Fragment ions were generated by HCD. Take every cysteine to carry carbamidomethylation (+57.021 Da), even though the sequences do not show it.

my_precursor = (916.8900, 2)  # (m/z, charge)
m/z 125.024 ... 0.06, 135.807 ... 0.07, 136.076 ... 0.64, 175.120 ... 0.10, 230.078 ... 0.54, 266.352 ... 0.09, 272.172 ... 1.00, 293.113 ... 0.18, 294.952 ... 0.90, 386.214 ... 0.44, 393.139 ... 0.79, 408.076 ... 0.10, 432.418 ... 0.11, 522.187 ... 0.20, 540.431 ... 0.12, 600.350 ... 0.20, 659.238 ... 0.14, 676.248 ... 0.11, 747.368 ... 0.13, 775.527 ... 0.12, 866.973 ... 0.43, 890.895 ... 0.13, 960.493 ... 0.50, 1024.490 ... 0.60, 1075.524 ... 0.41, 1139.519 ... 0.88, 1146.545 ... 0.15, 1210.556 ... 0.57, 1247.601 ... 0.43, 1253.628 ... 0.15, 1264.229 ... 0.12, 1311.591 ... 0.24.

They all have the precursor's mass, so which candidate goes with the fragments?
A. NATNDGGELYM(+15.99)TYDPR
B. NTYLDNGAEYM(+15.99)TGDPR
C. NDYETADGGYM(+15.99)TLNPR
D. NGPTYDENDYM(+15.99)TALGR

C: NDYETADGGYM(+15.99)TLNPR. Match counts for b and y ions: 2 for A, 2 for B, 12 for C and 1 for D.

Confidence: 0.99
Annotation:
ion	m/z
imm(Y)	136.076
y1	175.120
b2	230.078
y2	272.172
int YE	293.113
y3	386.214
b3	393.139
b4	522.187
y5	600.350
b6-18	676.248
y6	747.368
y9-64	960.493
y9	1024.490
y10-64	1075.524
y10	1139.519
y11	1210.556
y12-64	1247.601
y12	1311.591